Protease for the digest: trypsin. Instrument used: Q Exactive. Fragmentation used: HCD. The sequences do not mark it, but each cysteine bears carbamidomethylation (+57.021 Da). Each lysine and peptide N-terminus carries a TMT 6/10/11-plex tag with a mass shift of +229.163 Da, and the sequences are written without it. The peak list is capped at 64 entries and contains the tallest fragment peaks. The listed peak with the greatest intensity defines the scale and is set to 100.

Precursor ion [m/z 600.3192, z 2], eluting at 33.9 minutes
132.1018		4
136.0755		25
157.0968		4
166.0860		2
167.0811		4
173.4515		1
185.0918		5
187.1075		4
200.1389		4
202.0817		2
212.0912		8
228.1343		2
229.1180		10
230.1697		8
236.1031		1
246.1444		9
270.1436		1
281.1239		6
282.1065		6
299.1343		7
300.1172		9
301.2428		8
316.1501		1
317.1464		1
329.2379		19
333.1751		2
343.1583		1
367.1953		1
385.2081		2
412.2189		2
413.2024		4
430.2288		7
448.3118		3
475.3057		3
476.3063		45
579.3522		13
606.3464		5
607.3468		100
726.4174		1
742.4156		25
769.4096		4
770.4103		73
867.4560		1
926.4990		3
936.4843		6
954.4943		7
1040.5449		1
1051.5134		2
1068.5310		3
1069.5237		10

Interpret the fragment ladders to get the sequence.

A neutral mass of 1198.624 Da follows from the precursor at m/z 600.3192 with charge 2+.

y series, C-terminal residue first, counted from water plus a proton (19.018):
y1 132.1018: +113.0840 = L/I
y2 246.1444: +114.0426 = N
y3 333.1751: +87.0307 = S
y4 430.2288: +97.0537 = P
MH+ - last y ion: 769.40 = an unread stretch

b series, read from the N-terminus, beginning at a proton (1.007):
b1 329.2379: +328.2306 = V with the terminal +229.16
b2 476.3063: +147.0684 = F
b3 607.3468: +131.0405 = M
b4 770.4103: +163.0635 = Y
b5 867.4560: +97.0457 = P
b6 954.4943: +87.0383 = S
b7 1068.5310: +114.0367 = N
Delta mass, final b ion to full peptide (MH+ minus water): 113.09 = L/I

Assigned peptide VFMYPSNI, theoretical mass 1198.626 Da. The ladders do not distinguish L from I.

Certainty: secure, 99%
Peak annotations: [(132.1018, "y1+"), (136.0755, "imm. Y"), (157.0968, "internal PS-CO"), (167.0811, "internal PS-H2O"), (185.0918, "internal PS"), (202.0817, "internal SN"), (228.1343, "y2-H2O+"), (229.1180, "y2-NH3+"), (230.1697, "tag ion"), (246.1444, "y2+"), (281.1239, "internal PSN-H2O"), (299.1343, "internal PSN"), (301.2428, "a1+"), (316.1501, "y3-NH3+"), (329.2379, "b1+"), (333.1751, "y3+"), (412.2189, "y4-H2O+"), (413.2024, "y4-NH3+"), (430.2288, "y4+"), (448.3118, "a2+"), (476.3063, "b2+"), (579.3522, "a3+"), (607.3468, "b3+"), (742.4156, "a4+"), (770.4103, "b4+"), (867.4560, "b5+"), (926.4990, "a6+"), (936.4843, "b6-H2O+"), (954.4943, "b6+"), (1040.5449, "a7+"), (1051.5134, "b7-NH3+"), (1068.5310, "b7+")]